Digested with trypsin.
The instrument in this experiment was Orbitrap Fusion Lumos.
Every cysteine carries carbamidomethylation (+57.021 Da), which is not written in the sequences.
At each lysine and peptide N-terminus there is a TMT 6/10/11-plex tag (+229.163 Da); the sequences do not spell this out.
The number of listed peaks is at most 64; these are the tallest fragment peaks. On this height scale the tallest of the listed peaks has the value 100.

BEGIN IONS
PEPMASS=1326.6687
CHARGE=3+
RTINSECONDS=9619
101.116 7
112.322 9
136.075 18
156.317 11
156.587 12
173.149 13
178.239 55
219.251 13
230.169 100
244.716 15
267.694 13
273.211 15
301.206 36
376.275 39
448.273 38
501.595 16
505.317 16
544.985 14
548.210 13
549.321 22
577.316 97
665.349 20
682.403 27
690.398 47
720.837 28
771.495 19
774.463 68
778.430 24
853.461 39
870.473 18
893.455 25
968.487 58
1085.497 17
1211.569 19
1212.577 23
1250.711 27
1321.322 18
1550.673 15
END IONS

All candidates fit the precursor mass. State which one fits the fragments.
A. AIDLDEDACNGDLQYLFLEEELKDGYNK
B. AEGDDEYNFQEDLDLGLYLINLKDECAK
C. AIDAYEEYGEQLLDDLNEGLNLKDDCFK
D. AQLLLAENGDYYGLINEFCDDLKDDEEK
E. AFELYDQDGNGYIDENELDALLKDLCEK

E, AFELYDQDGNGYIDENELDALLKDLCEK.

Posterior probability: 0.99
Annotated peaks:
230.169  tag ion
577.316  b(3)
774.463  y(9)^2
968.487  b(6)
690.398  b(4)
853.461  b(5)
376.275  y(1)
448.273  b(2)
301.206  b(1)
1250.711  y(6)
682.403  y(7)^2
893.455  y(5)
778.430  y(4)
1212.577  b(8) iso1
549.321  a(3)
665.349  y(3)
1211.569  b(8)
136.075  imm Y
505.317  y(2)
273.211  a(1)